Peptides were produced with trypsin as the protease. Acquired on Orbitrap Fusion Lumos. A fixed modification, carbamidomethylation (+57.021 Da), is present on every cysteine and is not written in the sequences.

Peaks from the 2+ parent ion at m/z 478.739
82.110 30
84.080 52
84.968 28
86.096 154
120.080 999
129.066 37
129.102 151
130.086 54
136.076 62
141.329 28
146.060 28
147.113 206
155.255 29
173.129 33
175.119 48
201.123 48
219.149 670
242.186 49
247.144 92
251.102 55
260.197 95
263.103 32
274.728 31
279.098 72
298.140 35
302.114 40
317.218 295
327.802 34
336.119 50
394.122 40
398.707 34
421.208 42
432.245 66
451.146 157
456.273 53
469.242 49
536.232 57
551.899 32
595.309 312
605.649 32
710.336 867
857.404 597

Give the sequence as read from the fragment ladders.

Precursor m/z 478.739 at 2+ works out to 955.463 Da neutral mass.

From a start of water plus a proton (19.018), the y ions read from the C-terminal end:
y1 147.113: +128.095 = K
y2 260.197: +113.084 = L/I
y3 317.218: +57.021 = G
y4 432.245: +115.027 = D
y5 595.309: +163.064 = Y
y6 710.336: +115.027 = D
y7 857.404: +147.068 = F
Remainder from the last y ion to MH+: 99.07 = V

Match = VFDYDGLK, mass (calc.) = 955.465 Da. Telling L from I takes more than these masses.

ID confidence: 99%
Ions assigned: 84.080 [K-NH3 immonium], 86.096 [L/I immonium], 120.080 [F immonium], 129.102 [y1-H2O], 130.086 [y1-NH3], 136.076 [Y immonium], 147.113 [y1], 219.149 [a2], 242.186 [y2-H2O], 247.144 [b2], 251.102 [int DY-CO], 260.197 [y2], 263.103 [int FD], 279.098 [int DY], 317.218 [y3], 336.119 [int YDG], 394.122 [int DYD], 432.245 [y4], 451.146 [int DYDG], 595.309 [y5], 710.336 [y6], 857.404 [y7]